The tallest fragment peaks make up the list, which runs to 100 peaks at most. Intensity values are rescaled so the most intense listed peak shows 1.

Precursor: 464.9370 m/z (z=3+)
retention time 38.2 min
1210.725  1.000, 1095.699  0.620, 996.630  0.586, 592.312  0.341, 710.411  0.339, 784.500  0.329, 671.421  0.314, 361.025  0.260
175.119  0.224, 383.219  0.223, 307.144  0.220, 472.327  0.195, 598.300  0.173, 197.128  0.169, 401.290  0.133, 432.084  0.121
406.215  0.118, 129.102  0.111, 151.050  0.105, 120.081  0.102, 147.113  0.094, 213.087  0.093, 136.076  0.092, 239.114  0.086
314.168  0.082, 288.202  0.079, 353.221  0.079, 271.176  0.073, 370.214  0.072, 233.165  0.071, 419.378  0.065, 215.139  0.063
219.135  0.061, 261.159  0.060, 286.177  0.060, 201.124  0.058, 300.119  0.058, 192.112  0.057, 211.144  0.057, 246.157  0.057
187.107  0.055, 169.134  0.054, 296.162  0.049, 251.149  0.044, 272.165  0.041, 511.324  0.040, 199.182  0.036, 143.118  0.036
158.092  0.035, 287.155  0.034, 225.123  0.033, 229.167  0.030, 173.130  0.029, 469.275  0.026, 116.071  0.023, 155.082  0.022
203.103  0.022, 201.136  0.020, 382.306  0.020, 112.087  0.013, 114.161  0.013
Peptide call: ELQTHLAQALLR
Certainty: 99%
Modifications: none | Molecular formula: C61H105N19O18 | Backbone bonds with an ion: 6 of 11 | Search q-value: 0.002 | Observed mass: 1391.789 Da | Residues whose order the peaks leave open: E1-H5, A7-Q8
Assignments:
ion	m/z
y1	175.119
y2	288.202
y3	401.290
y4	472.327
y6	671.421
y7	784.500
y1-17	158.092
y2-17	271.176
b2-18	225.123
a2	215.139
Imm-R-17	112.087

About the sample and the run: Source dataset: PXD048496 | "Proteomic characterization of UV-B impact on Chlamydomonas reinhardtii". Source species: Chlamydomonas reinhardtii. Recorded for this sample: material: cells, membrane-enriched pellet; treatment: control (UV-B blocked); time: 16 h; medium: High Salt Medium. Digestion was done with trypsin. MS used: Q Exactive HF.